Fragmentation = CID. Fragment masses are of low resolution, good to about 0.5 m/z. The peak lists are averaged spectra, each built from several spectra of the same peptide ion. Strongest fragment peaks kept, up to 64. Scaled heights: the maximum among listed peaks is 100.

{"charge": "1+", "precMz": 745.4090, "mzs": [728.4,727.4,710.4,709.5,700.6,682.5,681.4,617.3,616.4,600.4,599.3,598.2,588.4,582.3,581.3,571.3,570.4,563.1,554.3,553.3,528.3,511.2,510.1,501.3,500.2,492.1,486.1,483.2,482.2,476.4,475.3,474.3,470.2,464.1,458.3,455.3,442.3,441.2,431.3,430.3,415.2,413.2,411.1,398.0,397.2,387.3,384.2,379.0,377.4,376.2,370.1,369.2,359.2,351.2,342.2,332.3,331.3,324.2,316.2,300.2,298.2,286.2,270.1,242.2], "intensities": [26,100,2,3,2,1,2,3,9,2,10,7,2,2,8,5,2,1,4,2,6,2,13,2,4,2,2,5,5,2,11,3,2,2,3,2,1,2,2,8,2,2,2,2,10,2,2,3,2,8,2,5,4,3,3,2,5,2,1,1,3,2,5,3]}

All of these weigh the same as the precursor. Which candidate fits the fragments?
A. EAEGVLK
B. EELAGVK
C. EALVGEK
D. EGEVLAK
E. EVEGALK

EGEVLAK, candidate D. Matched b and y ions by option: 5 for A, 3 for B, 4 for C, 7 for D and 5 for E.

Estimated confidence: 99%
Marked peaks:
727.4  precursor-H2O
397.2  b4-H2O
599.3  b6
616.4  y6
617.3  y6 isotope
600.4  b6 isotope